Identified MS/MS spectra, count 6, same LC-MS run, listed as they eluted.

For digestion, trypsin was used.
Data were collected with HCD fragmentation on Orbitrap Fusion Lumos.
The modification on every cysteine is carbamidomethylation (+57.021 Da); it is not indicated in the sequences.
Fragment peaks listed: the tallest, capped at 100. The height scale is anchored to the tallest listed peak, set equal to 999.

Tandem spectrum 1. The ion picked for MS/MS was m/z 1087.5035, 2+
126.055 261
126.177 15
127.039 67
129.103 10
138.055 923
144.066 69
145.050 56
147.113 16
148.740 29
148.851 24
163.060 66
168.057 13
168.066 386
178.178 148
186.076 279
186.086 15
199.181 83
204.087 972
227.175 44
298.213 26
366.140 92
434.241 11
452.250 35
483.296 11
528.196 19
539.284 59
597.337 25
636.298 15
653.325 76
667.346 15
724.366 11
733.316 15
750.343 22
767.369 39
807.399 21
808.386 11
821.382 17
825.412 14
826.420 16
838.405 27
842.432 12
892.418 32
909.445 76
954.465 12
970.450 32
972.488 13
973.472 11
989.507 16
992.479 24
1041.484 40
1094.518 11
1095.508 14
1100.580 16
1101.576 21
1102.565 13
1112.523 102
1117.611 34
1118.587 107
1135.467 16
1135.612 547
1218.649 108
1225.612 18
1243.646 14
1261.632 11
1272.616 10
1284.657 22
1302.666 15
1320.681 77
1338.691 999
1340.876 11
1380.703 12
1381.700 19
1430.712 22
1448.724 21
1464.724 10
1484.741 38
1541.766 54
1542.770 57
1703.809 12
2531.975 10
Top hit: IIAAN[Glycan:HexNAc2Hex3Fuc1]NSGTFK (0.90)
Annotated peaks: y1-H2O at 129.103, oxonium HexNAc fragment at 138.055, oxonium HexNAc fragment at 144.066, y1 at 147.113, oxonium HexNAc-2H2O at 168.066, oxonium HexNAc-H2O at 186.076, int. AN at 186.086, a2 at 199.181, oxonium HexNAc at 204.087, b2 at 227.175, b3 at 298.213, oxonium HexHexNAc at 366.140, y4-H2O at 434.241, y4 at 452.250, b5 at 483.296, oxonium Hex2HexNAc at 528.196, y5 at 539.284, b6 at 597.337, y6-NH3 at 636.298, y6 at 653.325, b7-NH3 at 667.346, b8-NH3 at 724.366, y7-NH3 at 750.343, y7 at 767.369, y8-NH3 at 821.382, b9-NH3 at 825.412, y8 at 838.405, b9 at 842.432, y9-NH3 at 892.418, y9 at 909.445, b10-NH3 at 972.488, b10 at 989.507, Y0 at 1135.612, Y1 at 1338.691, Y1+Fuc at 1484.741, Y2 at 1541.766, Y2 M+1 at 1542.770, Y3 at 1703.809

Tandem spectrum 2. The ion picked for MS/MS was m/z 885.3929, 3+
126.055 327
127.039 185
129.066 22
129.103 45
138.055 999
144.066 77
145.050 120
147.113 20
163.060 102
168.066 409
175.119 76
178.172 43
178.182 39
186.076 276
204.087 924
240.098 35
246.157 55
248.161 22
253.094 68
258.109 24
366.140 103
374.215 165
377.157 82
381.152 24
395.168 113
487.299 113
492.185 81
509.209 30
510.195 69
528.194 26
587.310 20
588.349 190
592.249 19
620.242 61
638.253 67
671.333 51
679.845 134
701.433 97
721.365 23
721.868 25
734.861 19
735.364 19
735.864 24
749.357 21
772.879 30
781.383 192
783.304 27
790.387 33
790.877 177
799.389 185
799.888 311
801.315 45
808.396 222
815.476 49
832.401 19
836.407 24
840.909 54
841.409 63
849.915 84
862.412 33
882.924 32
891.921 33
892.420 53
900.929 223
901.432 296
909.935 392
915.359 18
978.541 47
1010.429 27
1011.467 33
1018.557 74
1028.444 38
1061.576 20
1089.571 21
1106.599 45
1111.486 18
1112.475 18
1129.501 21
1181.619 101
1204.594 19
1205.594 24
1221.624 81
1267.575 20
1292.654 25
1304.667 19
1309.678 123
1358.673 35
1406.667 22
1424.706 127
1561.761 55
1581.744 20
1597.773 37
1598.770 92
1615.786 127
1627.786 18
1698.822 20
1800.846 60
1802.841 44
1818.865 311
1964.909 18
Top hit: EQHDQYN[Glycan:HexNAc2Hex3Fuc1]LTIQAR (0.90)
Annotated peaks: oxonium HexNAc fragment at 138.055, oxonium HexNAc fragment at 144.066, oxonium HexNAc-2H2O at 168.066, y1 at 175.119, oxonium HexNAc-H2O at 186.076, oxonium HexNAc at 204.087, b2-H2O at 240.098, y2 at 246.157, int. HD at 253.094, b2 at 258.109, oxonium HexHexNAc at 366.140, y3 at 374.215, b3-H2O at 377.157, int. QHD at 381.152, b3 at 395.168, y4 at 487.299, b4-H2O at 492.185, int. QHDQ at 509.209, b4 at 510.195, oxonium Hex2HexNAc at 528.194, y5 at 588.349, b5-H2O at 620.242, b5 at 638.253, y11-NH3++ at 671.333, y11++ at 679.845, y6 at 701.433, y12-NH3++ at 735.364, y12-NH3++ M+1 at 735.864, b6-H2O at 783.304, b6 at 801.315, Y0++ at 808.396, y7 at 815.476, Y1++ at 909.935, b7 at 915.359, y8 at 978.541, b8-H2O at 1010.429, Y2++ at 1011.467, b8 at 1028.444, y9-NH3 at 1089.571, y9 at 1106.599, b9-H2O at 1111.486, b9-NH3 at 1112.475, b9 at 1129.501, y10-NH3 at 1204.594, y10-NH3 M+1 at 1205.594, y10 at 1221.624, y11 at 1358.673, Y0 at 1615.786, Y1 at 1818.865, Y1+Fuc at 1964.909

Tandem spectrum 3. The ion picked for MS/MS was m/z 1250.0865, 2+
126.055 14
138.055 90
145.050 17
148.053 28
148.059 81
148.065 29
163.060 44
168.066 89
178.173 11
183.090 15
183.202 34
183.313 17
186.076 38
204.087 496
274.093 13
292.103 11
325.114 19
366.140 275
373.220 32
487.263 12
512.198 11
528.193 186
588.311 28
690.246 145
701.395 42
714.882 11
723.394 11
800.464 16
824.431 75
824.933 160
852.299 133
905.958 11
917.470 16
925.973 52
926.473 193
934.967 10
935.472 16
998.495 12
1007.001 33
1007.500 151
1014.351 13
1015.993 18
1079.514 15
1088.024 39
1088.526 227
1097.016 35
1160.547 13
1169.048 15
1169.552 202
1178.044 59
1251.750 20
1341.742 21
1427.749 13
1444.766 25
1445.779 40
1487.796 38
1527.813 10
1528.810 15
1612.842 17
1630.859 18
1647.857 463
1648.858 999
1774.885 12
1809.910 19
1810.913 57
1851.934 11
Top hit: ANSTGTLVITNPTR, glycosylated (about 1054 Da of glycan, composition uncertain) (0.90)
Annotated peaks: oxonium HexNAc fragment at 138.055, oxonium HexNAc-2H2O at 168.066, oxonium HexNAc-H2O at 186.076, oxonium HexNAc at 204.087, oxonium HexHexNAc at 366.140, y3 at 373.220, y4 at 487.263, oxonium Hex2HexNAc at 528.193, y5 at 588.311, y6 at 701.395, y7 at 800.464, Y1++ at 824.431, Y2++ at 925.973, Y3++ at 1007.001, Y4++ at 1088.024, Y5++ at 1169.048, Y0 at 1444.766, Y0 M+1 at 1445.779, Y1 at 1647.857

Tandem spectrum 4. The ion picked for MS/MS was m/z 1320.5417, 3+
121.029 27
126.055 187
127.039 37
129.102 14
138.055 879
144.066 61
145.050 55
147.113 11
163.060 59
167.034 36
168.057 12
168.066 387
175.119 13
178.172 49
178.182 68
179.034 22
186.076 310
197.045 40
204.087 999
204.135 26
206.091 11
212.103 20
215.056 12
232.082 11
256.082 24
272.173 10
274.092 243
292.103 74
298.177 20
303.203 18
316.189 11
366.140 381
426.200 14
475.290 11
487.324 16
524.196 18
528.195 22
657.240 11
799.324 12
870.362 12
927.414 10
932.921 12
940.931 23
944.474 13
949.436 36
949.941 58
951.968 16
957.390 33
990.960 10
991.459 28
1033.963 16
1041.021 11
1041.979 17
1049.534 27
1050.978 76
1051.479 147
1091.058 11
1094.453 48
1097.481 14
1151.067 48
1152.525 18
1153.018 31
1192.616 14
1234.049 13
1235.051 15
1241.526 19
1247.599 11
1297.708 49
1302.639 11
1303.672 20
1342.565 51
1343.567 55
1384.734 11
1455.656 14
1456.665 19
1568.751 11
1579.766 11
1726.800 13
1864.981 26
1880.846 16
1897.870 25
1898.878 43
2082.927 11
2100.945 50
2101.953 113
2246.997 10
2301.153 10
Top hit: GN[Glycan:HexNAc4Hex5Fuc1NeuAc1]GTLITFHSAFQCCGK via the M+2 peak (0.90)
Annotated peaks: y1-H2O at 129.102, oxonium HexNAc fragment at 138.055, oxonium HexNAc fragment at 144.066, y1 at 147.113, oxonium HexNAc-2H2O at 168.066, oxonium HexNAc-H2O at 186.076, oxonium HexNAc at 204.087, y2 at 204.135, oxonium NeuAc-H2O at 274.092, oxonium NeuAc at 292.103, oxonium HexHexNAc at 366.140, b5-NH3 at 426.200, int. LITF at 475.290, y4 at 524.196, oxonium Hex2HexNAc at 528.195, oxonium HexHexNAcNeuAc at 657.240, y6 at 799.324, y7 at 870.362, Y0++ at 949.436, Y0++ M+1 at 949.941, y8 at 957.390, Y1++ at 1050.978, Y1++ M+1 at 1051.479, y9 at 1094.453, Y2++ at 1152.525, Y2++ M+1 at 1153.018, y10 at 1241.526, y11 at 1342.565, y11 M+1 at 1343.567, y12 at 1455.656, y12 M+1 at 1456.665, y13 at 1568.751, y15 at 1726.800, Y0 at 1897.870, Y0 M+1 at 1898.878, Y1 at 2100.945, Y1 M+1 at 2101.953, Y1+Fuc at 2246.997

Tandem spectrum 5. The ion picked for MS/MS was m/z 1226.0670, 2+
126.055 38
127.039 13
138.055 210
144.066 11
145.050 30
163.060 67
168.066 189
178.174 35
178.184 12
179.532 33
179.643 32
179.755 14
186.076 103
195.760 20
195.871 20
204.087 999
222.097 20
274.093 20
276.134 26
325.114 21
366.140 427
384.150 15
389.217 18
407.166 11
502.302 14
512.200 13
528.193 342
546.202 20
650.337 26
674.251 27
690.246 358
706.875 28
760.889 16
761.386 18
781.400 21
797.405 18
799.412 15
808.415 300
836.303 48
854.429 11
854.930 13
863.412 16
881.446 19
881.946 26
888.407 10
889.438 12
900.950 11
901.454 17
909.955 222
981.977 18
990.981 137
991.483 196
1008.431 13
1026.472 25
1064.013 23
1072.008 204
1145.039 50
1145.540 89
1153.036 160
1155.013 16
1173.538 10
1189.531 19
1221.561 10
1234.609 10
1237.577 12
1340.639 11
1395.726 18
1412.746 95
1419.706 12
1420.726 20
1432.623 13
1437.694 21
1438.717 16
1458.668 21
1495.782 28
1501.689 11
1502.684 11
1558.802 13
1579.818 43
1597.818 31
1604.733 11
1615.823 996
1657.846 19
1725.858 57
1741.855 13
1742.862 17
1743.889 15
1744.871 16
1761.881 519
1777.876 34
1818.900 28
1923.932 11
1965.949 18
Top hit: FQLLN[Glycan:HexNAc2Hex3Fuc1]FSSSELK (0.90)
Annotated peaks: oxonium HexNAc fragment at 138.055, oxonium HexNAc fragment at 144.066, oxonium HexNAc-2H2O at 168.066, oxonium HexNAc-H2O at 186.076, oxonium HexNAc at 204.087, b2 at 276.134, oxonium HexHexNAc at 366.140, b3 at 389.217, b4 at 502.302, oxonium HexHexNAcFuc at 512.200, oxonium Hex2HexNAc at 528.193, y6 at 650.337, Y0++ at 706.875, y7 at 797.405, Y1++ at 808.415, Y1+Fuc++ at 881.446, Y1+Fuc++ M+1 at 881.946, Y2++ at 909.955, Y3++ at 990.981, Y3++ M+1 at 991.483, Y4++ at 1072.008, Y5++ at 1153.036, Y0 at 1412.746, Y1 at 1615.823, Y1+Fuc at 1761.881, Y2 at 1818.900

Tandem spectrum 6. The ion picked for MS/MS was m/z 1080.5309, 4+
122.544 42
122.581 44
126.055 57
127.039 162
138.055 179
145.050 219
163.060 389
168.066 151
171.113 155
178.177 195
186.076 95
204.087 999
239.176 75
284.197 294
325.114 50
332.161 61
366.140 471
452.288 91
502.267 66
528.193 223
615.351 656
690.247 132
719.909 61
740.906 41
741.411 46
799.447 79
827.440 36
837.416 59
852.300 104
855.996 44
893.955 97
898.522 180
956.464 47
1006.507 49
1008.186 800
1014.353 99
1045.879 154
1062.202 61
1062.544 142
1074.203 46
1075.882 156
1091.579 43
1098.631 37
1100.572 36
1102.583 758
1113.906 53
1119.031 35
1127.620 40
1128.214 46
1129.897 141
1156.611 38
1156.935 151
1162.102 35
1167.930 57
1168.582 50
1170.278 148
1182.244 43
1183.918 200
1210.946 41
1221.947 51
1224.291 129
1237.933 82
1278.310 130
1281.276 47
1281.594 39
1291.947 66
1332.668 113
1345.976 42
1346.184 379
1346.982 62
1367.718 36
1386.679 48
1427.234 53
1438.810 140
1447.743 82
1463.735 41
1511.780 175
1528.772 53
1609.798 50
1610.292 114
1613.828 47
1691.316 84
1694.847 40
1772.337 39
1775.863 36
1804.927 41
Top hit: VALPAYPASLTDVSLVLSELRPNDSGVYR, glycosylated (about 1216 Da of glycan, composition uncertain) (0.90)
Annotated peaks: oxonium HexNAc fragment at 138.055, oxonium HexNAc-2H2O at 168.066, b2 at 171.113, oxonium HexNAc-H2O at 186.076, oxonium HexNAc at 204.087, b3 at 284.197, int. PAY at 332.161, oxonium HexHexNAc at 366.140, b5 at 452.288, oxonium Hex2HexNAc at 528.193, b6 at 615.351, Y1+++ at 1102.583, Y2+++ at 1170.278, Y3+++ at 1224.291, Y4+++ at 1278.310, b14-H2O at 1367.718